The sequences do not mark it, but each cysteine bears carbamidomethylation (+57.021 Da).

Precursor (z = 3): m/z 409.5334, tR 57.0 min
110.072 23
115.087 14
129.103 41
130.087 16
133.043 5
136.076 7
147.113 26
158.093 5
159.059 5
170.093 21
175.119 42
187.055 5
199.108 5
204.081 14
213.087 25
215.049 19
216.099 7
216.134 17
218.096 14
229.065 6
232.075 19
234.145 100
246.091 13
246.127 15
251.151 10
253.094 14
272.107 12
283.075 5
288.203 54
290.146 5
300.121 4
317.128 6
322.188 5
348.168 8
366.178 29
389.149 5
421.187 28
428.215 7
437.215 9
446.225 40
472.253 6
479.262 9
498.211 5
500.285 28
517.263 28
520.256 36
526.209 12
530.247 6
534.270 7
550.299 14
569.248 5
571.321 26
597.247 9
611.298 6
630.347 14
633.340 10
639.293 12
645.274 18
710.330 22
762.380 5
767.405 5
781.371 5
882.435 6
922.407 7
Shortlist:
1) ACLDHLAPDSK	firm
PTMs: only the fixed ones
Formula: C51H83N15O18S
Precursor error: +1.8 ppm
Explained intensity: 47%
Backbone bonds with an ion: 8 of 10
Protein: Ras GTPase-activating-like protein IQGAP3 (IQGAP3, Q86VI3)
Protein positions: 1514-1524
Stretches of unproven order: A1-C2, P8-D9
Explained peaks:
| m/z | ion |
|---|---|
| 147.113 | y1 |
| 234.145 | y2 |
| 446.225 | y4 |
| 517.263 | y5 |
| 630.347 | y6 |
| 767.405 | y7 |
| 882.435 | y8 |
| 232.075 | b2 |
| 597.247 | b5 |
| 710.330 | b6 |
| 781.371 | b7 |
| 129.103 | y1-H2O |
| 130.087 | y1-NH3 |
| 216.134 | y2-H2O |
| 428.215 | y4-H2O |
| 204.081 | a2 |
| 569.248 | a5 |
| 300.121 | int(PDS) |
| 322.188 | int(HLA) |
| 366.178 | int(LDH) |
| 389.149 | int(CLD) |
| 437.215 | int(DHLA) |
| 479.262 | int(LDHL) |
| 526.209 | int(CLDH) |
| 110.072 | immonium H |
| 133.043 | immonium C(cam) |

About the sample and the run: The origin of the sample is Homo sapiens. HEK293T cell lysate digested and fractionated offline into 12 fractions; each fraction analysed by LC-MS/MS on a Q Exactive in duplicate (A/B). Experimental condition: strain: HEK293T; material: cells; method: Q Exactive, data-dependent MS/MS. Protein digestion was performed with trypsin. The technique used to fragment the peptides was HCD.